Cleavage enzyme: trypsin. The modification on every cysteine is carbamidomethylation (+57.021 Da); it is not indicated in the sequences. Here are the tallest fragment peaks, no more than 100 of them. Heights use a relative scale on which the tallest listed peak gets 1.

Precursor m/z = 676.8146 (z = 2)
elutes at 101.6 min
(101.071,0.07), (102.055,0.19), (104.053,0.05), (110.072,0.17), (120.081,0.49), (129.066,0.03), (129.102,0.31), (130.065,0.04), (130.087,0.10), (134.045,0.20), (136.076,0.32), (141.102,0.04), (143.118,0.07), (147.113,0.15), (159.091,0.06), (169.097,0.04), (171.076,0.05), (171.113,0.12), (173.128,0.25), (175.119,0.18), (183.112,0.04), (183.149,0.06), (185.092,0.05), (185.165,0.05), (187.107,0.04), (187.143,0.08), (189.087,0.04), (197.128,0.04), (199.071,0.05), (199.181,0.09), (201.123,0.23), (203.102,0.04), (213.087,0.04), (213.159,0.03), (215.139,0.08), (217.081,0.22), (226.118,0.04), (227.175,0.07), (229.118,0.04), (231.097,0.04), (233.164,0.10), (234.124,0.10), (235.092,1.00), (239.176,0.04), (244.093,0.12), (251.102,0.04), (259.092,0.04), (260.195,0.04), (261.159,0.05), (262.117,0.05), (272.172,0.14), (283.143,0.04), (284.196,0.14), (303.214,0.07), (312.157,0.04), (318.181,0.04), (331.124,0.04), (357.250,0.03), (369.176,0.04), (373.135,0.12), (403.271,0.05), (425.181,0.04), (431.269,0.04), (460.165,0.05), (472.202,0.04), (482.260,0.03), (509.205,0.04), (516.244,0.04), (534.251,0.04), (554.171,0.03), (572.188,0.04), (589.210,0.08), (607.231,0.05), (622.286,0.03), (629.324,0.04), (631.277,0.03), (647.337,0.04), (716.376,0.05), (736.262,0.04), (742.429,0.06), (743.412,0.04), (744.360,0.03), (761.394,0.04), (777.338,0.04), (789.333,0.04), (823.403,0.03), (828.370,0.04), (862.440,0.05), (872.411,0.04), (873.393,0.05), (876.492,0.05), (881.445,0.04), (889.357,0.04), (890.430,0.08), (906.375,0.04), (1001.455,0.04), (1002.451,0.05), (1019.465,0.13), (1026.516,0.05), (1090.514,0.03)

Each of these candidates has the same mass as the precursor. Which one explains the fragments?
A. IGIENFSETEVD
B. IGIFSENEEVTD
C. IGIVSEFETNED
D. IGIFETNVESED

B fits best. The matched b and y ions number 5 for A, 9 for B, 4 for C and 4 for D.

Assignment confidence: firm
Labelled peaks: 235.092 y2, 120.081 immonium F, 217.081 y2-H2O, 134.045 y1, 102.055 immonium E, 284.196 b3, 1019.465 b9, 373.135 internal ENE, 171.113 b2, 890.430 b8, 143.118 a2, 1002.451 b9-NH3, 460.165 internal SENE, 403.271 a4, 873.393 b8-NH3, 431.269 b4, 318.181 internal GIF, 872.411 b8-H2O, 761.394 b7, 472.202 internal NEEV, 629.324 b6-H2O, 647.337 b6, 331.124 internal SEN, 1001.455 b9-H2O, 744.360 b7-NH3